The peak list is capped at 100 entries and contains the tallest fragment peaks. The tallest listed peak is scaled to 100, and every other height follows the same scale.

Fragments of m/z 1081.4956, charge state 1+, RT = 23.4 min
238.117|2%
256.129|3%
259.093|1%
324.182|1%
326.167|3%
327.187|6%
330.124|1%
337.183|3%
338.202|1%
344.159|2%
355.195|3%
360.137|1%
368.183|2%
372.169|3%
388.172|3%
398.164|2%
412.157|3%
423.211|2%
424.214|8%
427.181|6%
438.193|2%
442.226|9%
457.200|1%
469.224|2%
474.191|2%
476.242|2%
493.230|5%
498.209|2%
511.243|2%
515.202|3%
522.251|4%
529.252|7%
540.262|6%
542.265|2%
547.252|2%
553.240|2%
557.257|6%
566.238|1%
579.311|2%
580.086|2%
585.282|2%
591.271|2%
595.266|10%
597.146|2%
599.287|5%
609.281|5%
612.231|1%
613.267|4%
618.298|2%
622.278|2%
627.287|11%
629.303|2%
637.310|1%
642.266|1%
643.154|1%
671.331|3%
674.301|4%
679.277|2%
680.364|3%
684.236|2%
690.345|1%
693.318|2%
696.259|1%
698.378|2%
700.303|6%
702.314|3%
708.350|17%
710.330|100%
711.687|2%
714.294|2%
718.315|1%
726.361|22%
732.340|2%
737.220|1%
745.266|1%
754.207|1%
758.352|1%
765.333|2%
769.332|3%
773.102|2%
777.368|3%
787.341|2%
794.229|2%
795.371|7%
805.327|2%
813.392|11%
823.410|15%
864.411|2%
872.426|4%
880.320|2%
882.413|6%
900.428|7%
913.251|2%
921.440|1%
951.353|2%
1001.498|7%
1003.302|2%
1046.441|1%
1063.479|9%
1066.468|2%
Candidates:
1. EEIPASVSSY 0.99
Formula: C47H72N10O19
Share of listed intensity explained: 60%
Backbone bonds with an ion: 8 of 9
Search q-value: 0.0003
Species: Homo sapiens
Measured neutral mass: 1080.488 Da
Assigned peaks:
PAS-18 internal: 238.117
PAS internal: 256.129
b2: 259.093
PASV internal: 355.195
b3: 372.169
PASVS internal: 442.226
b4: 469.224
b5-18: 522.251
PASVSS internal: 529.252
b5: 540.262
y6-18: 595.266
b6-18: 609.281
y6: 613.267
b6: 627.287
b7-18: 708.350
y7: 710.330
b7: 726.361
b8-18: 795.371
b8: 813.392
y8: 823.410
a9: 872.426
b9-18: 882.413
b9: 900.428
prec-18: 1063.479

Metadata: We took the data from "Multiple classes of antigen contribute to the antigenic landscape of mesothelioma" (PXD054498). Sampled organism(s): Homo sapiens. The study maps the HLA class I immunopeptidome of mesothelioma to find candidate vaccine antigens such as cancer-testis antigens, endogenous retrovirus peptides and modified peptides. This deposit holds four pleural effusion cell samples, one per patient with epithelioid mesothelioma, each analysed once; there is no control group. Experimental condition: material: pleural effusion cells; clinical group: epithelioid malignant pleural mesothelioma; extract: HLA class I peptides (W6/32 immunoprecipitation). Take into account that no protease digestion was applied to these peptides. Spectra from Bruker Daltonics timsTOF series.